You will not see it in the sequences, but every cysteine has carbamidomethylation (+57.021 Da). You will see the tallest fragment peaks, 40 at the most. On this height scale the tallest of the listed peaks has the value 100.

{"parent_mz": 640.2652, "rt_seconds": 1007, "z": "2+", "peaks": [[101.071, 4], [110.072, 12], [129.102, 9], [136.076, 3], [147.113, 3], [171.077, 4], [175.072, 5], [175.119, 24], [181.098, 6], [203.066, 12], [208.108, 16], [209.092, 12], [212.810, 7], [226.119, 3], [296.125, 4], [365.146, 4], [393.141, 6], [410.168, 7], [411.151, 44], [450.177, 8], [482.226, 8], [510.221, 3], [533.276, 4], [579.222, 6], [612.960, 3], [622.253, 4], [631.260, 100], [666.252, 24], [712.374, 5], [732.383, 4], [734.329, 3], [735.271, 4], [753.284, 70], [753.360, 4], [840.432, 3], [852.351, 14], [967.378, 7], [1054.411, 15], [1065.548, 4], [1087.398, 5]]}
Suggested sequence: QPSDVSSECDR (confidence 99%)
Formula: C48H78N16O23S
Precursor mass error: +0.9 ppm
Taxon: Mus musculus
Order not fixed by the main ion series: Q1-P2, C9-D10
Peak identities:
  101.071 a1
  175.072 internal-SS
  175.119 y1
  203.066 internal-SD
  208.108 b2-H2O
  209.092 b2-NH3
  226.119 b2
  296.125 b3-NH3
  410.168 b4-H2O
  411.151 b4-NH3
  450.177 y3
  510.221 b5-NH3
  579.222 y4
  631.260 prec-H2O++
  666.252 y5
  735.271 y6-H2O
  753.284 y6
  852.351 y7
  967.378 y8
  1054.411 y9
  1087.398 b10-H2O

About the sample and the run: Species: Mus musculus. Sample conditions: strain: T. gondii ME49 expressing GFP and luciferase; material: bone marrow-derived dendritic cells; treatment: Toxoplasma gondii infection; time: 2 h post-infection. Digestion enzyme: trypsin. Data were collected with HCD fragmentation on Q Exactive HF.